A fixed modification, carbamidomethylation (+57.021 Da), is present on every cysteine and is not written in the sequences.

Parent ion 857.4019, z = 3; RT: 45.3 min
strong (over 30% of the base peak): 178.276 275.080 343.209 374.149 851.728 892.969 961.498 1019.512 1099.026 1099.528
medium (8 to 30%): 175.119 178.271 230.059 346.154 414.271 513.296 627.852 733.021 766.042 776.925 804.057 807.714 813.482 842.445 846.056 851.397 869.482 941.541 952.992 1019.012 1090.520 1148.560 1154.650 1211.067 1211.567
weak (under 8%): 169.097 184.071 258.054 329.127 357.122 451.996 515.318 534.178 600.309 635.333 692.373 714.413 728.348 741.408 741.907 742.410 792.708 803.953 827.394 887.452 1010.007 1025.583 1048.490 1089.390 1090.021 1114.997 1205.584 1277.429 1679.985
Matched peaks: int PA (169.097), y1 (175.119), b2-NH3 (258.054), b2 (275.080), y3 (343.209), a3 (346.154), b3-NH3 (357.122), b3 (374.149), y9++ (513.296), b4 (534.178), y5 (600.309), y19+++ (733.021), y13++ (741.408), y13++ isotope (741.907), y13++ 2nd isotope (742.410), y20+++ (766.042), y14++ (776.925), y21+++ (804.057), y15++ (842.445), precursor-H2O+++ (851.397), precursor-NH3+++ (851.728), y8 (869.482), y16++ (892.969), y17-NH3++ (952.992), y17++ (961.498), y18-H2O++ (1010.007), y18++ (1019.012), y18++ isotope (1019.512), y9 (1025.583), b9 (1089.390), y19-H2O++ (1090.021), y19-NH3++ (1090.520), y19++ (1099.026), y19++ isotope (1099.528), y20++ (1148.560), y21++ (1205.584)
Candidate: CNVCDHTMAVEIDRGVIQEPAR
Confidence: 99%
Mods: only the fixed ones
Molecular formula: C104H172N34O36S3
Error: +0.1 ppm
Bonds covered: 14 of 21
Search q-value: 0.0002
From protein: DNA replication licensing factor MCM4 (MCM4, P30665)
Position in protein: 349-370
Organism: Saccharomyces cerevisiae
Precursor neutral mass: 2569.184 Da
Stretches of unproven order: V10-D13, G15-I17, Q18-E19, P20-A21

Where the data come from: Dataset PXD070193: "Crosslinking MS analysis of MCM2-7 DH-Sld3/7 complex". Material from Saccharomyces cerevisiae was analysed. Recorded for this sample: run type: fraction series; material: purified MCM2-7 double hexamer-Sld3/Sld7 protein complex; treatment: BS3 crosslinking; dose: 5 mM BS3; extract: tryptic peptides, size exclusion enriched crosslinked peptides; fraction: SEC fraction 10. The protease here was trypsin. Measurements were performed with Orbitrap Fusion Lumos as the instrument.